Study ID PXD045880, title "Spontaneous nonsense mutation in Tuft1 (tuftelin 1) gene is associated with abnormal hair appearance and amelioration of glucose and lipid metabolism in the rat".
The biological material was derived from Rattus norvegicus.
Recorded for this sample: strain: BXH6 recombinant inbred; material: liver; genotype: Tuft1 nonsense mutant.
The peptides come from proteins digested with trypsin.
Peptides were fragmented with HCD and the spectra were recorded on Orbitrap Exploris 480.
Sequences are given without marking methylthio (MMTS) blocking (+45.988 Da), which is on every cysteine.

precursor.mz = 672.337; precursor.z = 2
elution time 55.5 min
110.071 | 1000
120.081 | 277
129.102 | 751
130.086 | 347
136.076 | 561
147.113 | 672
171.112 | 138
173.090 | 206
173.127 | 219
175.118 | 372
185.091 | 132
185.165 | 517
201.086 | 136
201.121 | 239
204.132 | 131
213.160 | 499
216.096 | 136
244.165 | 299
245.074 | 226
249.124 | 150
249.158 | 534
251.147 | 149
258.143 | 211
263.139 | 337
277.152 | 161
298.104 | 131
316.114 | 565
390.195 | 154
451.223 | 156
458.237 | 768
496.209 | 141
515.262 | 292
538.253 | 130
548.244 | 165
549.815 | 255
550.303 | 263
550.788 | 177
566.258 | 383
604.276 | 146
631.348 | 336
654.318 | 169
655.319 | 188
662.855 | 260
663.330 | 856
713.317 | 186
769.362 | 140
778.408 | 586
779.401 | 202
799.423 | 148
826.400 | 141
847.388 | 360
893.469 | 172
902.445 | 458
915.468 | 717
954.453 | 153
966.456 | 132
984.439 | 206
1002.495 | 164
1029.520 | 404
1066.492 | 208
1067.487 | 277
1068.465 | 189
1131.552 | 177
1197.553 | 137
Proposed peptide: EDAIHFLQNEK
Estimated confidence: almost certain
Calculated monoisotopic mass: 1342.6517 Da
Matched intensity: 48%
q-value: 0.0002
Protein match: Golgin A3 (Golga3, D3ZLD5)
Location: 761-771
Species: Rattus norvegicus
Residues the ladder does not order: E1-D2, N9-E10
Assignments:
- y1, 147.11
- y3, 390.20
- y5, 631.35
- y6, 778.41
- y7, 915.47
- y7 2+, 458.24
- y9 2+, 550.30
- b2, 245.07
- b3, 316.11
- b5, 566.26
- b6, 713.32
- b7, 826.40
- b8, 954.45
- b10, 1197.55
- y1-H2O, 129.10
- y1-NH3, 130.09
- y2-H2O, 258.14
- b3-H2O, 298.10
- b5-H2O, 548.24
- prec-H2O 2+, 663.33
- internal-IH, 251.15
- imm(H), 110.07
- imm(F), 120.08